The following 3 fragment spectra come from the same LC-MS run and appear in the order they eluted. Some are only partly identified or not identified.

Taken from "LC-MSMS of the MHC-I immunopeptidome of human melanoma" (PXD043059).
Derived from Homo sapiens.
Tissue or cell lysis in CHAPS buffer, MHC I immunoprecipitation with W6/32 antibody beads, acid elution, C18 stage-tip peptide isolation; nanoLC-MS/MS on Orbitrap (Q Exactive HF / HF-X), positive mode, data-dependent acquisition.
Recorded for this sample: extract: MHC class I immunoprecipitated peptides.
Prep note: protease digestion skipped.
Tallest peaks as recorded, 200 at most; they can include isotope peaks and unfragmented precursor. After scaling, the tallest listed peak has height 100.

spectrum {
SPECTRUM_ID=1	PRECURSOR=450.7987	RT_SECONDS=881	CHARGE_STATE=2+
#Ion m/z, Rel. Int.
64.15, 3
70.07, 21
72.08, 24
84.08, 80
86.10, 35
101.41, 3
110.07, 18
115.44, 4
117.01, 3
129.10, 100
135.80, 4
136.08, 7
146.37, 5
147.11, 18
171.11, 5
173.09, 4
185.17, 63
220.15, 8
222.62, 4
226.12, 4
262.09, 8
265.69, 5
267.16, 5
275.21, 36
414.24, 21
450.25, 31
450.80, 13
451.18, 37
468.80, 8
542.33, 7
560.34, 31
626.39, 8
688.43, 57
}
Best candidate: none found

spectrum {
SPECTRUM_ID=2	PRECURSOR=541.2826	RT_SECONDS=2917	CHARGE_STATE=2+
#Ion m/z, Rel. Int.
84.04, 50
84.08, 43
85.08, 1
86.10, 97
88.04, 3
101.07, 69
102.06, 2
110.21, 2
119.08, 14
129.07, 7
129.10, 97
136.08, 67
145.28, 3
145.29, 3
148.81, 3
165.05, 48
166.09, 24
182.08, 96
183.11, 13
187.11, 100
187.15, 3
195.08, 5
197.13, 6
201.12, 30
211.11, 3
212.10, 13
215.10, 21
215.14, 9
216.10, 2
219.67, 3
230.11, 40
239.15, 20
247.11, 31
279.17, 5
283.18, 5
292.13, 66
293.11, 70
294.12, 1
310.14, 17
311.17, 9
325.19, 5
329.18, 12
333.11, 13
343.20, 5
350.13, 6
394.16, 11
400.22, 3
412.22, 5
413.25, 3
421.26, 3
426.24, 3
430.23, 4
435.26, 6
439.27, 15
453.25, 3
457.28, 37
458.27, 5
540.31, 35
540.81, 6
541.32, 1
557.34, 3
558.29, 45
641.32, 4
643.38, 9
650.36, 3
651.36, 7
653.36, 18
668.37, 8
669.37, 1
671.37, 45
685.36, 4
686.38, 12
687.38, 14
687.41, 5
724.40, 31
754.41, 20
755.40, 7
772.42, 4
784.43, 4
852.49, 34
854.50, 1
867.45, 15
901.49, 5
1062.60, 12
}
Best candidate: DVKGGTLTQY, probability 98%
Precursor error: +5.1 ppm
Peak annotations: 84.04 = imm. Q-NH3; 84.08 = imm. K-NH3; 85.08 = imm. K-NH3 isotope; 86.10 = imm. L/I; 88.04 = a1; 101.07 = imm. Q; 136.08 = imm. Y; 182.08 = y1; 187.11 = a2; 187.15 = int(TL-CO); 197.13 = int(TL-H2O); 212.10 = int(TQ-H2O); 215.10 = b2; 215.14 = int(TL); 216.10 = int(GGT); 230.11 = int(TQ); 292.13 = y2-H2O; 293.11 = y2-NH3; 294.12 = y2-NH3 isotope; 310.14 = y2; 325.19 = b3-H2O; 329.18 = int(GGTL); 343.20 = b3; 394.16 = y3-NH3; 400.22 = b4; 558.29 = b6; 643.38 = a7; 653.36 = b7-H2O; 671.37 = b7; 754.41 = b8-H2O; 755.40 = b8-NH3; 772.42 = b8; 867.45 = y8

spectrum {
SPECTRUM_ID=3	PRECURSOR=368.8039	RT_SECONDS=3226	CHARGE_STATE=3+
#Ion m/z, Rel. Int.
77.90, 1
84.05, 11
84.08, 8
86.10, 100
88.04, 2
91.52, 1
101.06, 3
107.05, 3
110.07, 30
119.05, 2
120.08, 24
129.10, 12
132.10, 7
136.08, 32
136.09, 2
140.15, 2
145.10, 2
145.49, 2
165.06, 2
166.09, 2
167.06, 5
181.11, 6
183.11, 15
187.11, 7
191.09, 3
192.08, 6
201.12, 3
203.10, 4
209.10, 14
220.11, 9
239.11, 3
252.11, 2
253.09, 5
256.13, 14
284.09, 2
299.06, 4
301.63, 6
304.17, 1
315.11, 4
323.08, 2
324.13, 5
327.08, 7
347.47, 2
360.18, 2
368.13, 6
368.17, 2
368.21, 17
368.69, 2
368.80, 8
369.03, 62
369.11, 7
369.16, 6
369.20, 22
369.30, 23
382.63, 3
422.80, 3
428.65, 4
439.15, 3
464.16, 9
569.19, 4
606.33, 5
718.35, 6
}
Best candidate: not identified